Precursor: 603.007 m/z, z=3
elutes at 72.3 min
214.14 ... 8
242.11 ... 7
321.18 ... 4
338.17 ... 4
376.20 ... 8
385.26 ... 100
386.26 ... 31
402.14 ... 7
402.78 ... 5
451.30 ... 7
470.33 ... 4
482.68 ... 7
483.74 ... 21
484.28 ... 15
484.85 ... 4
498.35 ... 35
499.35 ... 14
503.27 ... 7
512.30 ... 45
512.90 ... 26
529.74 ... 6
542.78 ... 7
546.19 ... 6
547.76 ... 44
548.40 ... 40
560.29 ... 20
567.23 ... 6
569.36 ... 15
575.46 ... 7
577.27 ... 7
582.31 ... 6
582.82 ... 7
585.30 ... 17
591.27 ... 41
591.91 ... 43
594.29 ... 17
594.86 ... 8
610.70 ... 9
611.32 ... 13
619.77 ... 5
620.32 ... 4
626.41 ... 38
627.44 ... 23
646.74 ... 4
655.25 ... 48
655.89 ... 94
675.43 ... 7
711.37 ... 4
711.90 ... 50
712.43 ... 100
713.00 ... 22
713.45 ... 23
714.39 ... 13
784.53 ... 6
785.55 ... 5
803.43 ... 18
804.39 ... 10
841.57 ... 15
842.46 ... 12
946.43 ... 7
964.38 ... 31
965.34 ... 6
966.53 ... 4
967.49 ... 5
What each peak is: [(385.26, "y3"), (386.26, "y3 13C"), (483.74, "b6(2+)"), (498.35, "y4"), (499.35, "y4 13C"), (512.30, "b7(2+)"), (547.76, "b8(2+)"), (569.36, "y5"), (582.31, "b9-18(2+)"), (591.27, "b9(2+)"), (626.41, "y6"), (655.25, "b11(2+)"), (675.43, "b4"), (711.90, "b12(2+)"), (784.53, "y8"), (803.43, "b5"), (804.39, "b5 13C"), (841.57, "y9")]
Peptide: (tmtpro)-GALEQYGASGALPLR [very strong]
Molecular formula: C74[13C]7H132N20[15N]2O24
Theoretical neutral mass: 1805.9960 Da
Matched intensity: 44%
Bonds covered: 9 of 14
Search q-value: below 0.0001
Taxon: Streptomyces formicae
Neutral mass: 1805.999 Da

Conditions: Species sampled: Streptomyces formicae. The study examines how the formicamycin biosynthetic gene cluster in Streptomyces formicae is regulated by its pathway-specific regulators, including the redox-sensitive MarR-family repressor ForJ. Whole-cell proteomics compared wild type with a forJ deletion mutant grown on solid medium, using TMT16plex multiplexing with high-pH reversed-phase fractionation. Conditions of this sample: material: whole-cell biomass; medium: SFM agar; time: 5 days growth. Protease used: trypsin. Acquisition details: instrument Orbitrap Eclipse, fragmentation CID. Low-resolution MS/MS; allow 0.5 m/z on fragment masses.